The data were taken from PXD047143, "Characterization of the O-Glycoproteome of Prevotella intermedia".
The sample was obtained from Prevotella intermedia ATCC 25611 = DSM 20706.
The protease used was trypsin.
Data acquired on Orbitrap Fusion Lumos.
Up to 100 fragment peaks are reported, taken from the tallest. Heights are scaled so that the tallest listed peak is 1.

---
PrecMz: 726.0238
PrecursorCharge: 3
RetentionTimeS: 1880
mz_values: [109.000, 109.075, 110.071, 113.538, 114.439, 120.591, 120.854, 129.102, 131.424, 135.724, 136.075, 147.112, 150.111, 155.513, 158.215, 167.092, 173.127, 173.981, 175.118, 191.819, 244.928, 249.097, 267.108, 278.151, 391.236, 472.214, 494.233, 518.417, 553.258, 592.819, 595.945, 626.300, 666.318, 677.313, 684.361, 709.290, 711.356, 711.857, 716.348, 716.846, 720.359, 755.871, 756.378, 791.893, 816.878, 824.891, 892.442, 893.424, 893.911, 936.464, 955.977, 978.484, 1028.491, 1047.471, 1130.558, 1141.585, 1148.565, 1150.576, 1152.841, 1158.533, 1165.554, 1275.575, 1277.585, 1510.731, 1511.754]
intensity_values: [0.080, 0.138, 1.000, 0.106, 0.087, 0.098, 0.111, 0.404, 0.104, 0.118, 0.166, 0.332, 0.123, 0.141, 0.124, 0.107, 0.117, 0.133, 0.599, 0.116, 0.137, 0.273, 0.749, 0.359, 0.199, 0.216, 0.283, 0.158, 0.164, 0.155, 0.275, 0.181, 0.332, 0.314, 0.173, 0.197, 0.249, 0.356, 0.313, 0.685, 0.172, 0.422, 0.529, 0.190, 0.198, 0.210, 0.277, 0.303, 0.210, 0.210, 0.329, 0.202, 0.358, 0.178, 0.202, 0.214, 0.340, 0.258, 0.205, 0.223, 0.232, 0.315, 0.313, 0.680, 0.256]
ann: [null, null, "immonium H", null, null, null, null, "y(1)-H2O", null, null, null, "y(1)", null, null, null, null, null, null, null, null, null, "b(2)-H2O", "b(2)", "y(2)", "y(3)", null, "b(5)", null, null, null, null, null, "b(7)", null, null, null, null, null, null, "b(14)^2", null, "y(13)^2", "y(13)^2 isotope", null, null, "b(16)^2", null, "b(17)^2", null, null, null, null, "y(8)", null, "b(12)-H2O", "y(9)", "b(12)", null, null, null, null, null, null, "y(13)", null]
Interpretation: HEGAVTAPGTNLHFSEHLMK, very strong
Modified residues: none | Formula: C95H146N28O29S | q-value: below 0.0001 | Measured neutral mass: 2175.050 Da